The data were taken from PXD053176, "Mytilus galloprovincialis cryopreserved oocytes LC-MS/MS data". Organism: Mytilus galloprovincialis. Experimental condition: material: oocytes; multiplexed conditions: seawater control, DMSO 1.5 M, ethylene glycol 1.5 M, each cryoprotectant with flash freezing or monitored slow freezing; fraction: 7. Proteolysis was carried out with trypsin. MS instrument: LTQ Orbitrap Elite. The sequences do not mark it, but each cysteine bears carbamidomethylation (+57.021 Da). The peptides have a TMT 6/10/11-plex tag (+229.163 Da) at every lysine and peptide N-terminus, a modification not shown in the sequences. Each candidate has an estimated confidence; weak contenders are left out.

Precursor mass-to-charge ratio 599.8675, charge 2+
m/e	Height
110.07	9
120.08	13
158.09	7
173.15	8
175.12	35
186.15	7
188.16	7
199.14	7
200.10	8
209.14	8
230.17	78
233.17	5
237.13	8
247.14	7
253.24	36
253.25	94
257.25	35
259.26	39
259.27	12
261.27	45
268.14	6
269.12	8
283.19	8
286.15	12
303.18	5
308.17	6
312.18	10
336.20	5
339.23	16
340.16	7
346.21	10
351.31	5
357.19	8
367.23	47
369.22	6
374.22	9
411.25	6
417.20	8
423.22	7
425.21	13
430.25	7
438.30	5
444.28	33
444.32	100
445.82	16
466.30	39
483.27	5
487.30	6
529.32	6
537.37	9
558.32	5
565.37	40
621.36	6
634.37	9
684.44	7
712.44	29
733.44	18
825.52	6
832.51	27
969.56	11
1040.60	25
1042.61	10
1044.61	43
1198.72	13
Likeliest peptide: HVVFIAQR
How sure: secure, 99%
Runners-up: none
PTMs: only the fixed ones | Molecular formula: C53[13C]4H92N15[15N]O12 | Monoisotopic mass: 1197.7185 Da | Error: +1.6 ppm | Share of listed intensity explained: 40% | From protein: 40S ribosomal protein S7 (MGAL_10B002301, A0A8B6BS10) | Protein's organism: Mytilus galloprovincialis | Precursor neutral mass: 1197.720 Da
Fragment annotation: 230.17 cleaved tag; 367.23 b1; 565.37 b3; 466.30 b2; 175.12 y1; 712.44 b4; 832.51 y7; 733.44 y6; 339.23 a1; 1198.72 p; 120.08 immonium F; 286.15 y2-NH3; 346.21 internal-VVF; 537.37 a3; 634.37 y5; 110.07 immonium H; 374.22 y3; 357.19 y3-NH3; 684.44 a4; 158.09 y1-NH3; 825.52 b5; 487.30 y4; 303.18 y2; 438.30 a2